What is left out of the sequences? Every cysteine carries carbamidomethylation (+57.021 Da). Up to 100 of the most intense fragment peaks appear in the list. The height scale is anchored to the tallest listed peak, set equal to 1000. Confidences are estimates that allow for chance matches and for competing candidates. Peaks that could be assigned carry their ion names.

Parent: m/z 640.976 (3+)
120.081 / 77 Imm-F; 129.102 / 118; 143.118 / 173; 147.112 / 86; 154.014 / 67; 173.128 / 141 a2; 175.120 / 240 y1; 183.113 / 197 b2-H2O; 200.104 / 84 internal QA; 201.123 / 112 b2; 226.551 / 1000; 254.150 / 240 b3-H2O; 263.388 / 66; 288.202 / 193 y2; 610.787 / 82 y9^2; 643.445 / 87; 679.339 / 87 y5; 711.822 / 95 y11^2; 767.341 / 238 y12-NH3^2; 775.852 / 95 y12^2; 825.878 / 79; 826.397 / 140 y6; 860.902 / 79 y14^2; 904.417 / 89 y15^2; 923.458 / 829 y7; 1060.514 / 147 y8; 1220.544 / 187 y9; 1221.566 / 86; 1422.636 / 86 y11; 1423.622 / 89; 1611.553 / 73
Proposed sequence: LSAVQAMCHPFFDELR
Probability correct: 0.99
Modified residues: only the fixed ones
Elemental formula: C85H129N23O24S2
Calculated monoisotopic mass: 1919.9022 Da
Cleavages seen: 11 of 15
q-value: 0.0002
Measured neutral mass: 1919.906 Da
Order not shown by the fragments: A3-V4, A6-M7, F12-E14

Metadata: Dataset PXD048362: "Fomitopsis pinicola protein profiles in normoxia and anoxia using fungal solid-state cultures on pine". Source organism: Fomitopsis pinicola. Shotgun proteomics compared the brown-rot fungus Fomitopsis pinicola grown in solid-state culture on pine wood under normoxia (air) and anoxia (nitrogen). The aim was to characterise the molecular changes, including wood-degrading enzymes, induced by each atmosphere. Proteolysis was carried out with trypsin. Instrument for these spectra: Orbitrap Exploris 480.